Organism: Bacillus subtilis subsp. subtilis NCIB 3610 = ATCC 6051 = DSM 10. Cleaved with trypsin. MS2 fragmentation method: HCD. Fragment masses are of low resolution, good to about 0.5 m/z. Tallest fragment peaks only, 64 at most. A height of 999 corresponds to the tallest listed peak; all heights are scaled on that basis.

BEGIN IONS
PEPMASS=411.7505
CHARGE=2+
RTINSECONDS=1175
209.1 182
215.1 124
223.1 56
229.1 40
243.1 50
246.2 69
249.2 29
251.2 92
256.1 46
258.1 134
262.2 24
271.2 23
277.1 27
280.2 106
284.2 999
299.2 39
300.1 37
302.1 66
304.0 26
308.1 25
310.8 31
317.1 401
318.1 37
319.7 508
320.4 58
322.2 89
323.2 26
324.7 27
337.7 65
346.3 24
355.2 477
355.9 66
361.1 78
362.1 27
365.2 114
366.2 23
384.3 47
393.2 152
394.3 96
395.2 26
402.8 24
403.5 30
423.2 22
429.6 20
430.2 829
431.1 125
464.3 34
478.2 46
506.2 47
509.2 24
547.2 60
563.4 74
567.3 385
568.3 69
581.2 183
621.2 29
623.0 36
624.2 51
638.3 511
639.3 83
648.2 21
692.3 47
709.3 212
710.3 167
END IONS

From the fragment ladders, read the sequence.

Taking the precursor at m/z 411.7505 with its charge of 2+, we get a neutral mass of 821.486 Da.

y ions in order from the C-terminus, measured from water plus a proton (19.018):
y2 246.2: +227.2 = a gap, perhaps A + R, or K/Q + V, or L/I + N
y3 317.1: +70.9 = A
y4 430.2: +113.1 = L/I
y5 567.3: +137.1 = H
y6 638.3: +71.0 = A
y7 709.3: +71.0 = A
Spacing between the final y ion and MH+: 113.2 = L/I

b series read N-terminus first; origin at a proton (1.007):
b ion 256.1: +255.1 = a gap, perhaps R + V
b ion 393.2: +137.1 = H
b ion 506.2: +113.0 = L/I
b ion 648.2: +142.0 = perhaps A + A
MH+ - H2O - last b ion: 156.3 = R

The complement of y 246.2 lies 70.9 from b 648.2: A

The sequence assigned to this spectrum is LAAHLAAR, and its computed mass is 821.487 Da. Caveat: nothing in these steps tells L from I.

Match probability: 99%
Fragment ions:
y2 246.2
y3 317.1
y4 430.2
y5 567.3
y5(2+) 284.2
y6 638.3
y6(2+) 319.7
y7 709.3
y7(2+) 355.2
b3 256.1
b4 393.2
b5 506.2
b7 648.2
y3-H2O 299.2
y7-NH3 692.3
a4 365.2
y4 iso1 431.1
y5 iso1 568.3
y6 iso1 639.3